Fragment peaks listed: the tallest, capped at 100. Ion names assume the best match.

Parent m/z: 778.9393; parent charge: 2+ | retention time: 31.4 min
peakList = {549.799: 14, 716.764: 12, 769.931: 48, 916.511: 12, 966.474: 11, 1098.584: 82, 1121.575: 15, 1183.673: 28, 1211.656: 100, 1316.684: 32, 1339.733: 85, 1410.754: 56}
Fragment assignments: y9 (916.511), b10 (1098.584), b10++ (549.799), b11 +I (1211.656), b12 +Q (1339.733), b13 +A (1410.754), a11 (1183.673), precursor-H2O++ (769.931)
Peptide matches:
* EIELRAEVSAIQAK, highly likely
Chemical formula: C67H117N19O23
Mass error: +4.5 ppm
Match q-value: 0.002
From protein: Chaperone protein ClpC1, chloroplastic (CLPC1, Q9FI56)
Residues: 540-553
Taxon: Arabidopsis thaliana
Order not fixed by the main ion series: E1-R5, A6-A10

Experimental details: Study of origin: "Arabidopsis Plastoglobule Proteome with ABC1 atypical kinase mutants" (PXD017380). Derived from Arabidopsis thaliana. Recorded for this sample: strain: Col-0; time: 2.5 weeks growth; medium: soil, 16 hour photoperiod. The digestion used trypsin. Data were collected on Q Exactive.